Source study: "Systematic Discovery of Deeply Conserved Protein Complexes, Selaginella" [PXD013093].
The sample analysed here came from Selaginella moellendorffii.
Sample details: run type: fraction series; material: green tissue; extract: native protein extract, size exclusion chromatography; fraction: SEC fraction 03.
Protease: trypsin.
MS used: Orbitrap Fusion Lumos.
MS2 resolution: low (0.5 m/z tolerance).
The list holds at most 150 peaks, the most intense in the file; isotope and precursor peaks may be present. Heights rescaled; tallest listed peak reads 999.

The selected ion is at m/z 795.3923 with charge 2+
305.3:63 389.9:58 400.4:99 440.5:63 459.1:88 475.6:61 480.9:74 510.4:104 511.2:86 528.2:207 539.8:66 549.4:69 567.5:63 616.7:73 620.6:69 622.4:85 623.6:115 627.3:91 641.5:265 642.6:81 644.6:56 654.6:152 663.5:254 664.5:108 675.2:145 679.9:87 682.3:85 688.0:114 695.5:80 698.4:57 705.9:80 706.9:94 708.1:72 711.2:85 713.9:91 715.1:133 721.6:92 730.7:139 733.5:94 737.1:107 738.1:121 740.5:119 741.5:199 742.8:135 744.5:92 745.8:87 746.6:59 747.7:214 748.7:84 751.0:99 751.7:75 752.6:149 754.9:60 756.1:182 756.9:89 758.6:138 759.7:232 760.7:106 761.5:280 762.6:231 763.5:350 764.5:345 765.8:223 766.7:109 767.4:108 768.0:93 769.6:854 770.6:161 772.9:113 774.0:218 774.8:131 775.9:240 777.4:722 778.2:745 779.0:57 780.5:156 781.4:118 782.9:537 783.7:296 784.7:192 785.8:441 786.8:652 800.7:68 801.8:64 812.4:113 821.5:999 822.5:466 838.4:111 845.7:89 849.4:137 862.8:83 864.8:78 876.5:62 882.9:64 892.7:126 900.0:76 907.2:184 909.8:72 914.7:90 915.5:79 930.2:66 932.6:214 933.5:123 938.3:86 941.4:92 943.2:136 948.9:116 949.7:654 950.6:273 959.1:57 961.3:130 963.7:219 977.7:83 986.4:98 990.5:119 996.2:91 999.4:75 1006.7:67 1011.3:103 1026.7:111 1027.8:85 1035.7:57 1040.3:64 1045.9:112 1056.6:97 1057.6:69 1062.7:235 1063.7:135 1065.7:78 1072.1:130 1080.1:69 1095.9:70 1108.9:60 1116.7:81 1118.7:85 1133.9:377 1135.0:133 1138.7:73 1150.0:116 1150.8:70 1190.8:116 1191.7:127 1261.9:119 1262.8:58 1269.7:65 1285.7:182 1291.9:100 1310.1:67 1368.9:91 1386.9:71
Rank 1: GSALQALQGTNDETGK
Match probability: 99%
Alternatives: none in contention
Modifications: none
Molecular formula: C64H108N20O27
Calculated monoisotopic mass: 1588.7693 Da
Share of listed intensity explained: 32%
Cleavages seen: 9 of 15
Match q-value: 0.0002
Source protein: Elongation factor Tu (SELMODRAFT_153081, D8S6G0)
Ions assigned: 305.3: y3, 440.5: b5-NH3, 510.4: b6-H2O, 549.4: y5, 567.5: y11²⁺, 623.6: b7-H2O, 641.5: b7, 642.6: b7+i, 663.5: y6, 664.5: y6+i, 688.0: y13²⁺, 746.6: y7-H2O, 751.7: b8-H2O, 769.6: b8, 770.6: b8+i, 786.8: p-H2O²⁺, 821.5: y8, 822.5: y8+i, 909.8: b10-H2O, 932.6: y9-NH3, 933.5: y9-NH3+i, 949.7: y9, 950.6: y9+i, 1062.7: y10, 1063.7: y10+i, 1116.7: y11-NH3, 1133.9: y11, 1135.0: y11+i, 1138.7: b12-H2O, 1285.7: b13, 1386.9: b14